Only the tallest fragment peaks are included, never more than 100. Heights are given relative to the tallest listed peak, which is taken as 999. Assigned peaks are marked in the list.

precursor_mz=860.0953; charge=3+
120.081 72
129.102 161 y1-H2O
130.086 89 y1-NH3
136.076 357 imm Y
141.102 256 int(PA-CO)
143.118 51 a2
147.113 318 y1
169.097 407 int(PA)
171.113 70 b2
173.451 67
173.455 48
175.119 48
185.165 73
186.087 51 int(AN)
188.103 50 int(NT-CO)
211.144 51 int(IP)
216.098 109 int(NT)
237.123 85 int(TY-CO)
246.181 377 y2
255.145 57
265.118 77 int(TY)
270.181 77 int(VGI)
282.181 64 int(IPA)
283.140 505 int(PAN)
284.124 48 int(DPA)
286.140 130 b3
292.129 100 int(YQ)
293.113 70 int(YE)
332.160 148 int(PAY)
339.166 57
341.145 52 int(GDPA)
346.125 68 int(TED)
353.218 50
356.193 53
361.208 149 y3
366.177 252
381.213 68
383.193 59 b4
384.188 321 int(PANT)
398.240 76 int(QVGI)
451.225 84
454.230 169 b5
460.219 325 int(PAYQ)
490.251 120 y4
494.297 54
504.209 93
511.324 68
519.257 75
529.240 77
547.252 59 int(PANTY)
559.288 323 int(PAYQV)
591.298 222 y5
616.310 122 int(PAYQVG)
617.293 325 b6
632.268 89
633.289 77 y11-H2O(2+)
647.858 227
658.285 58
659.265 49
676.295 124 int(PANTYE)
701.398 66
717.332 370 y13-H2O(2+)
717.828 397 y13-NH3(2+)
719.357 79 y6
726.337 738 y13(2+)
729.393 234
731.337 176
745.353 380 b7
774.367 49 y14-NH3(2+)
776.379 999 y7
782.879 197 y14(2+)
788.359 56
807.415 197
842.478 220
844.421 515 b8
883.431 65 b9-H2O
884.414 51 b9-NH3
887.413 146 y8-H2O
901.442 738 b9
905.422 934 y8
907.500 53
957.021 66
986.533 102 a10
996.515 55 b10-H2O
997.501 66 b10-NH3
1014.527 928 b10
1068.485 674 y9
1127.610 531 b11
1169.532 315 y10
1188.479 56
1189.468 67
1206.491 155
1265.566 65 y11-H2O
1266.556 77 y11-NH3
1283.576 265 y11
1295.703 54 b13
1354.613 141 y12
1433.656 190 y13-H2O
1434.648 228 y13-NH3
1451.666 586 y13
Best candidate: IGDPAYQVGIIPANTYEGQTEDVK (very high, 99%)
Modifications: none; Share of listed intensity explained: 84%; Bonds covered: 22 of 23; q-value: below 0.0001; Protein match: TRAP transporter solute receptor (SMUL_0981, A0AA86DXN7); Taxon: Sulfurospirillum multivorans

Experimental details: The study's record names Sulfurospirillum multivorans and Sulfurospirillum cavolei NBRC 109482. The sample: material: cells; extract: crude extract, short SDS gel cleanup. The proteins had been digested by trypsin. Acquisition: HCD on Orbitrap Fusion.